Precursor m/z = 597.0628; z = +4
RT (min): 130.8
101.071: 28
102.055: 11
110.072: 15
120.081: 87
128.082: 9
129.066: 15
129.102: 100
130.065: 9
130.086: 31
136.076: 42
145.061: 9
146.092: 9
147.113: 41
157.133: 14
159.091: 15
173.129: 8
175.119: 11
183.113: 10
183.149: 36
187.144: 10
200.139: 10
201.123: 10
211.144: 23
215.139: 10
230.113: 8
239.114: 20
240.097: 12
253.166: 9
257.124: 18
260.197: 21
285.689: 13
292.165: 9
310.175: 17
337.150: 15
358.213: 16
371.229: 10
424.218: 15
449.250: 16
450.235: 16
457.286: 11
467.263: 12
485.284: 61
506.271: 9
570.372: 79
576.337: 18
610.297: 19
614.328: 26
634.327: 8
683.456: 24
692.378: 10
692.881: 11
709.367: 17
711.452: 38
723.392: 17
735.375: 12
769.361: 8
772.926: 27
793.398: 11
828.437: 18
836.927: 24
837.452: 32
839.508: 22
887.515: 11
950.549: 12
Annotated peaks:
101.071	a1
120.081	imm. F
129.102	y1-H2O
130.086	y1-NH3
136.076	imm. Y
147.113	y1
159.091	imm. W
239.114	b2-H2O
240.097	b2-NH3
257.124	b2
292.165	y2-H2O
310.175	y2
337.150	b3-NH3
358.213	int PLF
424.218	y3
449.250	b4-H2O
450.235	b4-NH3
467.263	b4
610.297	y4
614.328	b5
709.367	y5
793.398	y13 2+
836.927	y14 2+
837.452	y6
950.549	y7
ID: QQPLFVSGGDDYKIKVWNYK [firm, 99%]
Modified residues: none
Molecular formula: C112H165N27O31
Calculated monoisotopic mass: 2384.2165 Da
Explained intensity: 49%
Cleavages seen: 12 of 19
Source protein: Coatomer subunit alpha (COPA, P53621)
Location: 62-81
Species: Homo sapiens
Precursor neutral mass: 2384.222 Da

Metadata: Sample origin: Homo sapiens. The sample: material: primary fibroblasts; treatment: untreated control; extract: cytoplasmic fraction; method: LC-MS/MS data-dependent, Q Exactive, label-free. Digest: trypsin. Fragmentation = HCD.